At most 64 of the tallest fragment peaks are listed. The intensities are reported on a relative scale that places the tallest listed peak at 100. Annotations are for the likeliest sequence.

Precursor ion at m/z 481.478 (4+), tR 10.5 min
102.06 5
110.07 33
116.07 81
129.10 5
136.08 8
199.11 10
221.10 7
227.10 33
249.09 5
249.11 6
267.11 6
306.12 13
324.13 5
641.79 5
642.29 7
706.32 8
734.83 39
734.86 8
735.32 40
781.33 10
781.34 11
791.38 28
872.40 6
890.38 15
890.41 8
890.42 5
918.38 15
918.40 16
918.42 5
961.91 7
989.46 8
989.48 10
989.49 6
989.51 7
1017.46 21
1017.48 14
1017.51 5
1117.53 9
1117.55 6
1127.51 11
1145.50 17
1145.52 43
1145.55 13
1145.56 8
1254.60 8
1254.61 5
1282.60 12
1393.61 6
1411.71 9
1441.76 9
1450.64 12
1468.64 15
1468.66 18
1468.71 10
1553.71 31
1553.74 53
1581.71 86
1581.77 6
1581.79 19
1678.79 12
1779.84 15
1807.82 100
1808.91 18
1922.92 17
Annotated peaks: y(1) +P (116.07), b(6) (781.33), b(7) +H (918.38), b(8) +V (1017.46), b(9) +Q (1145.52), b(10) +H (1282.60), b(10)++ (641.79), b(11)++ +E (706.32), b(12) +G (1468.64), b(12)++ (734.83), b(13) +L (1581.71), b(13)++ (791.38), b(14) +P (1678.79), b(15) +E (1807.82), y(2)-H2O (227.10), b(9)-H2O (1127.51), b(11)-H2O (1393.61), b(12)-H2O (1450.64), a(1) (102.06), a(7) (890.41), a(8) (989.46), a(9) (1117.53), a(10) (1254.60), a(13) (1553.74), a(15) (1779.84), int HE-H2O (249.09), int HE (267.11), int HEG-H2O (306.12), int HEG (324.13), imm. H (110.07), b(10)++ isotope (642.29), b(12)++ isotope (735.32)
Putative peptide: EQRYTCHVQHEGLPEP
Certainty: 99%
Modifications: none; Theoretical neutral mass: 1921.8741 Da; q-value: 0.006

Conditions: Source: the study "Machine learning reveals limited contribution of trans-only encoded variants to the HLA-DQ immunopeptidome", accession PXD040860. Sample origin: Homo sapiens. Sample conditions: run type: fraction series; strain: IHW09072; material: HLA-homozygous B lymphoblastoid cells; medium: RPMI with 15% fetal bovine serum and sodium pyruvate; extract: HLA-DQ-bound peptides (SPVL3 antibody affinity eluate); fraction: RP-HPLC fraction 18. No protease digestion was performed before the peptides were measured. Acquisition was done on TripleTOF 5600.